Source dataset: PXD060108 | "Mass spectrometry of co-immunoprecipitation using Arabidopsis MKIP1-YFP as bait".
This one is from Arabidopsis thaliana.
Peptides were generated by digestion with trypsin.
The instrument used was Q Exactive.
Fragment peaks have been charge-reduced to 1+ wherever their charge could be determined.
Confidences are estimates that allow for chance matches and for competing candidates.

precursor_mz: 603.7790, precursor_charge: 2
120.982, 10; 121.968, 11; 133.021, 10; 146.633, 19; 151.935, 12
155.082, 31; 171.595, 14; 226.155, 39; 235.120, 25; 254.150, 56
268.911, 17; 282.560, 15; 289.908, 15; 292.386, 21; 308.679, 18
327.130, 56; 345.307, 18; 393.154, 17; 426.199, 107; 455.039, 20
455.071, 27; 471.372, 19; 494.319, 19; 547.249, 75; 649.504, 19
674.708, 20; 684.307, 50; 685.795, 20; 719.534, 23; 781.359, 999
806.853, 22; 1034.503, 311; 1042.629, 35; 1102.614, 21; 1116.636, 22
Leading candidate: GDPGVPHADADR
Confidence in the match: probable
Theoretical neutral mass: 1205.5425 Da | Precursor error: +0.8 ppm | Cleavages seen: 5 of 11 | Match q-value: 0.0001 | Measured neutral mass: 1205.543 Da
Peaks accounted for: 547.25: y5 | 684.31: y6 | 781.36: y7 | 1034.50: y10 | 327.13: b4 | 426.20: b5 | 155.08: internal PG | 235.12: internal PH | 254.15: internal PGV